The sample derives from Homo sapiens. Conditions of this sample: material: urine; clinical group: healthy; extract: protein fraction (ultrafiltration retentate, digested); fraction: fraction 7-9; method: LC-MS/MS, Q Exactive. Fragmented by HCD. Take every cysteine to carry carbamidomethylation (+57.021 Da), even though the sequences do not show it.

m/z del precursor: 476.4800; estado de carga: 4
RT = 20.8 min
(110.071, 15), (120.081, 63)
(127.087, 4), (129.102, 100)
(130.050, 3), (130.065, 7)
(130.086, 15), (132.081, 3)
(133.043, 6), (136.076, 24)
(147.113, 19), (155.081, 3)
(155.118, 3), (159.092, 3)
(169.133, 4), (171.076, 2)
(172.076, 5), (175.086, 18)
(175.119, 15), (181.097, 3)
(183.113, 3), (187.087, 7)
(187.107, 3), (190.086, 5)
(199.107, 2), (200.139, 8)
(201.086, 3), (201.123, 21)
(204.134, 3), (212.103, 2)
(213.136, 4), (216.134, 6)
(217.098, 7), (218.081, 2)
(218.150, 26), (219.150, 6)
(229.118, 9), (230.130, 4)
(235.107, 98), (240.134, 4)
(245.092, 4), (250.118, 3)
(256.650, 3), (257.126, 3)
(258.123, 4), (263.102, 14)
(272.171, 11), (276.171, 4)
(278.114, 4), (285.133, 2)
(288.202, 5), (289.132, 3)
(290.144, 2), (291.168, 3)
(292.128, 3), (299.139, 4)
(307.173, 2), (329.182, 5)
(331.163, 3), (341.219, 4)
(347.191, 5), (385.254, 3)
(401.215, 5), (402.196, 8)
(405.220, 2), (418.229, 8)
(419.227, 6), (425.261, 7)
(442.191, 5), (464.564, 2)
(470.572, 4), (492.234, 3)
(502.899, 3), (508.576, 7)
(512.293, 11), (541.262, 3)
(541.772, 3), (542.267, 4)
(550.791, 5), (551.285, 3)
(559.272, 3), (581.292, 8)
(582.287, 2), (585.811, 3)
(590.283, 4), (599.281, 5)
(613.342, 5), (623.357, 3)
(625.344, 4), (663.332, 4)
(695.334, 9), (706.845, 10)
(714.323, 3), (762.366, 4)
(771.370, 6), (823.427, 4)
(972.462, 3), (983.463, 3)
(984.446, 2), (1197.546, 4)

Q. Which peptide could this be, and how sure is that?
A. DFVESKDVCKNYAEAK, confident, 99%

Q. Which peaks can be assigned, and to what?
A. 120.081 imm F | 129.102 y1-H2O | 130.086 y1-NH3 | 133.043 imm C(cam) | 136.076 imm Y | 147.113 y1 | 200.139 y2-H2O | 201.086 internal AE | 201.123 y2-NH3 | 216.134 internal SK | 218.150 y2 | 229.118 internal VE | 235.107 a2 | 245.092 b2-H2O | 250.118 internal NY-CO | 263.102 b2 | 278.114 internal NY | 289.132 internal CK | 329.182 y3-H2O | 331.163 internal SKD | 347.191 y3 | 418.229 y4 | 492.234 y8++ | 541.772 y9++ | 581.292 y5 | 599.281 y10++ | 663.332 y11++ | 695.334 y6 | 706.845 y12++ | 762.366 y13-H2O++ | 771.370 y13++ | 823.427 y7 | 983.463 y8 | 1197.546 y10

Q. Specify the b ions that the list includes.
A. b2.

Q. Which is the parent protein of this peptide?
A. Albumin (ALB, P02768), residues 332 to 347.

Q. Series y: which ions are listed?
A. y1, y2, y3, y4, y5, y6, y7, y8, y9, y10, y11, y12 and y13.